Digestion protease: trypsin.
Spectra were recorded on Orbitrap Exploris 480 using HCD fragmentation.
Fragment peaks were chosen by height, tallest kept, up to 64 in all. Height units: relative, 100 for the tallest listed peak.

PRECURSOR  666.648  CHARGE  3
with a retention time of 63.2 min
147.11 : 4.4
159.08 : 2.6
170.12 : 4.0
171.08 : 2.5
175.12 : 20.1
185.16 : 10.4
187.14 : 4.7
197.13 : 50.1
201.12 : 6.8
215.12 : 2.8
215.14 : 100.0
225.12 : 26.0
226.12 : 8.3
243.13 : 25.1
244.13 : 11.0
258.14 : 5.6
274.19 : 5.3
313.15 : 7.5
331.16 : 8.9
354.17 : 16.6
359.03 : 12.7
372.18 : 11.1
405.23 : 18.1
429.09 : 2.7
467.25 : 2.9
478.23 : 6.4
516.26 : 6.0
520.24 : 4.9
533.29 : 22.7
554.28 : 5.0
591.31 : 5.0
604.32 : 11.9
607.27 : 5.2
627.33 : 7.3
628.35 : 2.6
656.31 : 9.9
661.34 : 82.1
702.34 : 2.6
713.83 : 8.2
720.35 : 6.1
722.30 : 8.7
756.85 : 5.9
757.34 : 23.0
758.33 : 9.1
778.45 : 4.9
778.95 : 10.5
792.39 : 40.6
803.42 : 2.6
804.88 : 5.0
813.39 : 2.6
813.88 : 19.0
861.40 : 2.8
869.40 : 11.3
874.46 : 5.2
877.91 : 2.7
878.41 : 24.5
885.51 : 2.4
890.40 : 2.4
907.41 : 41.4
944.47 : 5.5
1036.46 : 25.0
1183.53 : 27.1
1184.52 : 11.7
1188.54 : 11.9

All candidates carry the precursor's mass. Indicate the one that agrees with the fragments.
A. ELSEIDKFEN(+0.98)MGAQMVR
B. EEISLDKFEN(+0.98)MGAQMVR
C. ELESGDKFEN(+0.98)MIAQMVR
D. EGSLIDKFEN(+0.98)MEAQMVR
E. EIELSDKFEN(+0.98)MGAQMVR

Pick E, EIELSDKFEN(+0.98)MGAQMVR. For the b and y ions, the match counts are 14 for A, 14 for B, 9 for C, 5 for D and 17 for E.

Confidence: confident
Annotation: 175.12 (y1), 274.19 (y2), 405.23 (y3), 533.29 (y4), 604.32 (y5), 661.34 (y6), 792.39 (y7), 907.41 (y8), 1036.46 (y9), 1183.53 (y10), 656.31 (y11(2+)), 713.83 (y12(2+)), 757.34 (y13(2+)), 813.88 (y14(2+)), 878.41 (y15(2+)), 243.13 (b2), 372.18 (b3), 516.26 (y4-17), 804.88 (y14-18(2+)), 869.40 (y15-18(2+)), 225.12 (b2-18), 354.17 (b3-18), 467.25 (b4-18), 554.28 (b5-18), 944.47 (b8-18), 1188.54 (b10-18), 215.14 (a2), 201.12 (int LS), 244.13 (int DK), 313.15 (int SDK-18), 331.16 (int SDK), 478.23 (int SDKF), 520.24 (int DKFE)